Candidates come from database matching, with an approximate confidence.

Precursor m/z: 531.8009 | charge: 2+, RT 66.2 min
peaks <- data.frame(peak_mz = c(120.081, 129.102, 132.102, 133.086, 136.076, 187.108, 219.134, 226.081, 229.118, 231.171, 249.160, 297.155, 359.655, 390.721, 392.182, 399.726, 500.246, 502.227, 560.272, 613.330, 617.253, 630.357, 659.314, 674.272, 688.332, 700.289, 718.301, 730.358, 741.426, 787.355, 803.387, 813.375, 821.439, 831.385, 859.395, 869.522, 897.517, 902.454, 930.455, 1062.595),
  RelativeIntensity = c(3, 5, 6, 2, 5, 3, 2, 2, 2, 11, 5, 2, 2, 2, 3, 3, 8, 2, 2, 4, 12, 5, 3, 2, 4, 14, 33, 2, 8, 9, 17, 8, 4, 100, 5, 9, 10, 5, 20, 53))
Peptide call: REVDIKGVF
Probability: 90%
Theoretical neutral mass: 1061.5869 Da
Mass error: +0.3 ppm
Share of listed intensity explained: 25%
Bonds covered: 5 of 8
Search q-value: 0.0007
Protein match: Sorbitol dehydrogenase (SORD, Q00796)
Position in protein: 290-298
Taxon: Homo sapiens
Precursor neutral mass: 1061.587 Da
Interpreted peaks: 500.246 is b(4) | 613.330 is b(5) | 741.426 is b(6) | 399.726 is b(7)++ | 897.517 is b(8) | 390.721 is b(7)-H2O++ | 869.522 is a(8) | 1062.595 is precursor | 120.081 is imm. F

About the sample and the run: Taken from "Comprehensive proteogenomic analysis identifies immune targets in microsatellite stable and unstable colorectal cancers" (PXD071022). The sample analysed here came from Homo sapiens. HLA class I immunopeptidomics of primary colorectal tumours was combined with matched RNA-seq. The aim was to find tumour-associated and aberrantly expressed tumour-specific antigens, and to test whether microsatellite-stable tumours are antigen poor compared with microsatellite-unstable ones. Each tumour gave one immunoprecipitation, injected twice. Sample conditions: material: primary tumor tissue (colon); clinical group: colorectal adenocarcinoma; extract: HLA class I peptides (W6/32 immunoprecipitation). The peptides under study were measured in the absence of a protease digestion step. Data were collected on Orbitrap Ascend.